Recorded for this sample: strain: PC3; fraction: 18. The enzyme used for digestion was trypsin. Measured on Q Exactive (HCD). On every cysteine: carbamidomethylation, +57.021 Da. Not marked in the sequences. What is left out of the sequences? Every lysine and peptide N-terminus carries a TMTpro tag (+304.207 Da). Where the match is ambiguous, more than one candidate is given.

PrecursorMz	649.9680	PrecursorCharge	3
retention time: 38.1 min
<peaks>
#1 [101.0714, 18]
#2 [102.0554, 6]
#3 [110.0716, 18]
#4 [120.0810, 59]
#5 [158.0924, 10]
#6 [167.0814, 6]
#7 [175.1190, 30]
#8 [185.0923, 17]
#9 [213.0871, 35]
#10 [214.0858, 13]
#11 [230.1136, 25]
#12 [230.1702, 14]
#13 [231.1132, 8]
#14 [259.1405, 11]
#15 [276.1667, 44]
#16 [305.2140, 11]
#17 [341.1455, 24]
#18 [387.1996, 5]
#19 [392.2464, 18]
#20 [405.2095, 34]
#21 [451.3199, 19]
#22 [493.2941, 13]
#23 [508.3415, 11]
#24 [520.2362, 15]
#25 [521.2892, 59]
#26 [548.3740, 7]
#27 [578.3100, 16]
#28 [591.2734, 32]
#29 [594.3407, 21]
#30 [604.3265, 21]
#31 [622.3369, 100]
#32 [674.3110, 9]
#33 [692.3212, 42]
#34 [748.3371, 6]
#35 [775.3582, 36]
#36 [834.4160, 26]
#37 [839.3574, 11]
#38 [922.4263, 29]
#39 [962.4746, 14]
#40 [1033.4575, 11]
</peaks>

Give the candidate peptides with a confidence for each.
SETPDQFM(ox)TADETR
Reliability: 0.99

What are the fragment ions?
101.0714	Imm-Q
102.0554	Imm-E
120.0810	Imm-F
158.0924	y1-17
175.1190	y1
185.0923	internal PD-28
213.0871	internal PD
259.1405	y2-17
276.1667	y2
305.2140	cleaved tag
341.1455	internal PDQ
387.1996	y3-18
392.2464	b1
405.2095	y3
493.2941	a2
520.2362	y4
521.2892	b2
591.2734	y5
594.3407	a3
604.3265	b3-18
622.3369	b3
674.3110	y6-18
692.3212	y6
775.3582	y7-64
834.4160	b5
839.3574	y7
922.4263	y8-64
962.4746	b6